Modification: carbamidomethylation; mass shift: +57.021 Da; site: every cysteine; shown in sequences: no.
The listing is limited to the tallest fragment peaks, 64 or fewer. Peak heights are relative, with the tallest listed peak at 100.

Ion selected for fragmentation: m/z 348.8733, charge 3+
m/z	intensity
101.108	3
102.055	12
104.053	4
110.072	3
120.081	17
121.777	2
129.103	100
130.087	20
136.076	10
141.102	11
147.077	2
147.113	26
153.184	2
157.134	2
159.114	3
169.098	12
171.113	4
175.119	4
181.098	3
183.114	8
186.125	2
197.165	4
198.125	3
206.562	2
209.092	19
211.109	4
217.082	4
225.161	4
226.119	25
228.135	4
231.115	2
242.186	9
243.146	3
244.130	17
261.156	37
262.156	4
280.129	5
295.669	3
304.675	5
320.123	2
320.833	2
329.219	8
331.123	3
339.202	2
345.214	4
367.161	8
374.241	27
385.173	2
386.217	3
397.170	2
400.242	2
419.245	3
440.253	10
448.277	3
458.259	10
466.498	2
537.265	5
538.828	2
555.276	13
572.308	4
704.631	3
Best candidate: KLSENVLNK
Estimated confidence: 99%
Lower-ranked matches: none found
PTMs: none; Chemical formula: C45H81N13O15; Monoisotopic mass: 1043.5975 Da; Error: +0.5 ppm; Intensity explained: 58%; Backbone bonds with an ion: 7 of 8; Protein match: Transketolase (NCU01328, F5HDV2); Protein's organism: Neurospora crassa; Observed mass: 1043.598 Da; Order taken from the database: K1-L2
Peak assignments:
101.108	3	a1+
102.055	12	imm(E)
104.053	4	unknown
110.072	3	unknown
120.081	17	unknown
121.777	2	unknown
129.103	100	y1-H2O+
130.087	20	y1-NH3+
136.076	10	unknown
141.102	11	unknown
147.077	2	unknown
147.113	26	y1+
153.184	2	unknown
157.134	2	unknown
159.114	3	unknown
169.098	12	unknown
171.113	4	unknown
175.119	4	unknown
181.098	3	unknown
183.114	8	unknown
186.125	2	unknown
197.165	4	unknown
198.125	3	unknown
206.562	2	unknown
209.092	19	unknown
211.109	4	unknown
217.082	4	unknown
225.161	4	b2-NH3+
226.119	25	unknown
228.135	4	unknown
231.115	2	unknown
242.186	9	b2+
243.146	3	y2-H2O+
244.130	17	y2-NH3+
261.156	37	y2+
262.156	4	unknown
280.129	5	unknown
295.669	3	unknown
304.675	5	unknown
320.123	2	unknown
320.833	2	unknown
329.219	8	b3+
331.123	3	int SEN
339.202	2	unknown
345.214	4	unknown
367.161	8	unknown
374.241	27	y3+
385.173	2	unknown
386.217	3	unknown
397.170	2	unknown
400.242	2	unknown
419.245	3	unknown
440.253	10	b4-H2O+
448.277	3	unknown
458.259	10	b4+
466.498	2	unknown
537.265	5	unknown
538.828	2	unknown
555.276	13	b5-NH3+
572.308	4	b5+
704.631	3	unknown

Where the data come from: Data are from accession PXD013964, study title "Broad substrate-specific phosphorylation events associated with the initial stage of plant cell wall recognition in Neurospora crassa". The sample material stems from Neurospora crassa. Sample details: strain: FGSC 2489; genotype: wild type; medium: Vogel's salts, pre-grown on 2% sucrose; treatment: D-xylose; dose: 2 mM; time: 2 minute. Protease used: trypsin. These spectra were measured on Q Exactive.